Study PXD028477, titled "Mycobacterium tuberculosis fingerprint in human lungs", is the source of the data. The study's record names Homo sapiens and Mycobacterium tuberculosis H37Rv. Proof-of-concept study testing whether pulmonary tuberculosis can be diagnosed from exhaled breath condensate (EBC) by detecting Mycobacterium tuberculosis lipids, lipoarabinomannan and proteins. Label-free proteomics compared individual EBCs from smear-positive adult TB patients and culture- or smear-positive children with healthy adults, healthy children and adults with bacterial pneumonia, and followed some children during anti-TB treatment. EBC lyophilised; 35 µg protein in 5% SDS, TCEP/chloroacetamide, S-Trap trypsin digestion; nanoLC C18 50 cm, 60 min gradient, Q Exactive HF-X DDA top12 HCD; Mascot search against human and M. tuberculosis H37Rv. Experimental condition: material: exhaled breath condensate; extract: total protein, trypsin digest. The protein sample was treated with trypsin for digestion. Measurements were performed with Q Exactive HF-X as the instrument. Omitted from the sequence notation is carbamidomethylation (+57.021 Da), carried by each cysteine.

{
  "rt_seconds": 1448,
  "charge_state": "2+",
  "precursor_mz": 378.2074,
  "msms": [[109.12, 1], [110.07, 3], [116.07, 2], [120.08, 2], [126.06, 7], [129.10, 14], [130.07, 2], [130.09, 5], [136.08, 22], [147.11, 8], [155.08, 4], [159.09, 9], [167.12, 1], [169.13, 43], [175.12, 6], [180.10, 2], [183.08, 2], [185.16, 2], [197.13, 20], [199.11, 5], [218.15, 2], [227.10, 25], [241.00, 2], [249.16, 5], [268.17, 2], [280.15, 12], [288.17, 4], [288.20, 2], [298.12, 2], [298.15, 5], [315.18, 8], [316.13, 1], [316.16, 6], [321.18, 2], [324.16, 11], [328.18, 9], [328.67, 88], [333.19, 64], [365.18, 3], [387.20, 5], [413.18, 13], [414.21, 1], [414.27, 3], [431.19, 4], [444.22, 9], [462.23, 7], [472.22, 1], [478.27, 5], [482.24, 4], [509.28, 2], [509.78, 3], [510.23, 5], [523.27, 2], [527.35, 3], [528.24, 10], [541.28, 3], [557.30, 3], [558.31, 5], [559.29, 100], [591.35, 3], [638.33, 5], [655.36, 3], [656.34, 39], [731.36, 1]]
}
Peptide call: VPPESAR (99%)
Formula: C32H54N10O11
Precursor error: +3.8 ppm
Intensity explained: 69%
Protein match: Protein PafC (pafC, P9WIL9)
Cleavage: one end was not made by the enzyme
Order taken from the database: S5-A6
Explained peaks:
mz,ion
169.13,a2
175.12,y1
197.13,b2
199.11,internal PE-CO
227.10,internal PE
280.15,y5++
315.18,y3-H2O
316.16,y3-NH3
324.16,internal PPE
328.67,y6++
333.19,y3
444.22,y4-H2O
462.23,y4
541.28,y5-H2O
559.29,y5
638.33,y6-H2O
656.34,y6